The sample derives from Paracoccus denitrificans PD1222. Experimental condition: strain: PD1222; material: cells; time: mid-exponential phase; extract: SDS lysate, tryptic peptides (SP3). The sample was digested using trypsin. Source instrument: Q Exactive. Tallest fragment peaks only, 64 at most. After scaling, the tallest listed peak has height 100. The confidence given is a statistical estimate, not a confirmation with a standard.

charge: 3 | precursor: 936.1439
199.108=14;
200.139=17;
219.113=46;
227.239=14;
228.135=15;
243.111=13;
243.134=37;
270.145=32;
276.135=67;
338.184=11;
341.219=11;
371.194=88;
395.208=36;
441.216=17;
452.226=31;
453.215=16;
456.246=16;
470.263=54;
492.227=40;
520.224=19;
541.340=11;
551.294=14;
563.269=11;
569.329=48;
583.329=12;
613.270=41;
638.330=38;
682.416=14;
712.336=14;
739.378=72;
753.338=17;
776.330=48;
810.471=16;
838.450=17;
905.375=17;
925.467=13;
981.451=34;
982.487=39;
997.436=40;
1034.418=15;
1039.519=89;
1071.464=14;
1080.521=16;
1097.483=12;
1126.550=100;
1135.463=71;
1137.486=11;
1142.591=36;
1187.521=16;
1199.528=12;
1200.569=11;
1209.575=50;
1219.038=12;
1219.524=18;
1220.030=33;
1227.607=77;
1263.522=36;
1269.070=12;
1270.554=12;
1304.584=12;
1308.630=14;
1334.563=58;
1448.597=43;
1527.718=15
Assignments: 1126.550 = y11, 1039.519 = y10, 371.194 = b3, 1227.607 = y12, 739.378 = y6, 470.263 = b4, 1209.575 = y12-H2O, 569.329 = b5, 982.487 = y9, 638.330 = y5, 243.134 = b2, 452.226 = y3, 838.450 = y7, 200.139 = internal QV-CO, 810.471 = b7, 456.246 = internal EQVV, 1527.718 = y14, 228.135 = internal QV, 682.416 = b6, 551.294 = y4, 925.467 = y8, 243.111 = internal QN, 338.184 = y2, 341.219 = internal VLQ, 541.340 = a5
Top hit: IEQVVLQQNVQNWTSGGSVTSVNYR
Reliability: 99%
Alternative assignments: none
Modifications: none | Elemental formula: C121H192N36O41 | Precursor mass error: +1.9 ppm | Backbone bonds with an ion: 18 of 24 | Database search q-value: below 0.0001 | From protein: Extracellular solute-binding protein, family 5 (Pden_1248, A1B1F9) | Residues: 508-532 | Measured neutral mass: 2805.410 Da | Order taken from the database: I1-E2, Q8-Q11, N12-W13, Y24-R25
Looks chimeric with: AFGFNAQTEEYGDM[Oxidation]FK (2+), giving 219.113 = b2, 276.135 = b3, 441.216 = y3, 613.270 = y5, 776.330 = y6, 905.375 = y7, 1034.418 = y8, 1135.463 = y9, 1263.522 = y10, 1334.563 = y11, 1448.597 = y12